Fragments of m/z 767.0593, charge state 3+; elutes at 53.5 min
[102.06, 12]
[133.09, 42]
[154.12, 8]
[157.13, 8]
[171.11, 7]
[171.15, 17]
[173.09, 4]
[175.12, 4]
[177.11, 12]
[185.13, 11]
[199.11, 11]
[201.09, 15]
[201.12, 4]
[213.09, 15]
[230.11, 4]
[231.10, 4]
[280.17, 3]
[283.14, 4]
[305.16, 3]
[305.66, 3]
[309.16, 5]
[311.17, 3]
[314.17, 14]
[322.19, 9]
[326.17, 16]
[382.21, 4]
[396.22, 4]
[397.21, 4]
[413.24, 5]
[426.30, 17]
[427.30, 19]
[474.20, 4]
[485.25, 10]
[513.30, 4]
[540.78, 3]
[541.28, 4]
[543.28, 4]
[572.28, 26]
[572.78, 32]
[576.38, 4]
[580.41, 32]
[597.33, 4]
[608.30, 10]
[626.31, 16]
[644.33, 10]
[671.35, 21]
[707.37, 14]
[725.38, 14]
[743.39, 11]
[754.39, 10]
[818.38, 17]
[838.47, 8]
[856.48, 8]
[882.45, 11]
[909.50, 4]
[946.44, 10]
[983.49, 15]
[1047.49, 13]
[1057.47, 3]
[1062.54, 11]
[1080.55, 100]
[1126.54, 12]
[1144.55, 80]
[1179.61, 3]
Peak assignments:
m/z 175.12: y1+
m/z 322.19: y2+
m/z 485.25: y3+
m/z 572.28: y4+
m/z 671.35: y5+
m/z 818.38: y6+
m/z 946.44: y7+
m/z 1047.49: y8+
m/z 1144.55: y9+
m/z 572.78: y9++
m/z 231.10: b2+
m/z 543.28: b5+
m/z 644.33: b6+
m/z 743.39: b7+
m/z 856.48: b8+
m/z 305.16: y2-NH3+
m/z 754.39: y6-CH4SO+
m/z 882.45: y7-CH4SO+
m/z 983.49: y8-CH4SO+
m/z 1080.55: y9-CH4SO+
m/z 1126.54: y9-H2O+
m/z 540.78: y9-CH4SO++
m/z 1179.61: y10-CH4SO+
m/z 213.09: b2-H2O+
m/z 326.17: b3-H2O+
m/z 397.21: b4-H2O+
m/z 626.31: b6-H2O+
m/z 725.38: b7-H2O+
m/z 838.47: b8-H2O+
m/z 909.50: b9-H2O+
m/z 102.06: a1+
m/z 157.13: internal LA-CO
m/z 171.11: internal PT-CO
m/z 173.09: internal AE-CO
m/z 185.13: internal LA
m/z 199.11: internal PT
m/z 201.09: internal AE
m/z 201.12: internal TV
m/z 230.11: internal QT
m/z 314.17: internal LAE
m/z 413.24: internal VLAE
m/z 474.20: internal PTQM(+15.99)
m/z 541.28: y9-CH4SO++ 13C
Candidates, best first:
  ETLAQTVLAEVPTQM(+15.99)VSYFR (very strong)
Modifications: oxidation on M15; Source protein: Copine-1 (Cpne1, Q8C166); Organism: Mus musculus; Order not shown by the fragments: E1-T2, L3-Q5, A9-V11

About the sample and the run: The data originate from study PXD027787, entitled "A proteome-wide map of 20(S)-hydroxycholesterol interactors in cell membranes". The sample comes from Mus musculus. Sample conditions: strain: NIH3T3; material: cell lysate; extract: biotinylated 20(S)-hydroxycholesterol probe pulldown. Enzymatic digestion was performed using trypsin. The peptide ions were fragmented by HCD.